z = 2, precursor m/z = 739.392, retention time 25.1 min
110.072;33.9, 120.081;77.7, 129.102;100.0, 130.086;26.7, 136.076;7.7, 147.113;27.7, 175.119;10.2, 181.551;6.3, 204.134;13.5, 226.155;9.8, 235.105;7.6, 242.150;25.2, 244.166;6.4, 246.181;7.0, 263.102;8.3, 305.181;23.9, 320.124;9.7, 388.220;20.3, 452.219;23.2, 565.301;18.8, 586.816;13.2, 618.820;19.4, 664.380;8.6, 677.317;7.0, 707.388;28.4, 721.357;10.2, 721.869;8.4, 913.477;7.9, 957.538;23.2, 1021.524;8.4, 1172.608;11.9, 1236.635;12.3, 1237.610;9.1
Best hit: GAITNNDKVIM(ox)TGK
Estimated confidence: good, 90%
Calculated mass: 1476.7606 Da
Explained intensity: 63%
Cleavages seen: 8 of 13
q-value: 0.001
Protein match: Acetyl-CoA hydrolase (DPMN_118907, A0A9D4GI90)
Protein positions: 287-300
Species: Dreissena polymorpha
Observed mass: 1476.769 Da
Order not fixed by the main ion series: G1-I3, T4-N5, N6-K8
Matched peaks: y(1)-H2O at 129.102 | parent-CH4SO 2+ at 707.388 | y(1) at 147.113 | y(1)-NH3 at 130.086 | b(3) at 242.150 | y(3) at 305.181 | y(4) at 452.219 | y(9)-CH4SO at 957.538 | y(7)-NH3 2+ at 388.220 | y(11) 2+ at 618.820 | y(5) at 565.301 | y(2) at 204.134 | y(11)-CH4SO 2+ at 586.816 | y(11) at 1236.635 | y(6) at 664.380 | y(9) at 1021.524 | b(9) at 913.477

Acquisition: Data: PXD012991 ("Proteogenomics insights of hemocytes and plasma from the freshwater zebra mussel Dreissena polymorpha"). The sample derives from Dreissena polymorpha. Proteins were digested with trypsin. Spectra were acquired on Q Exactive.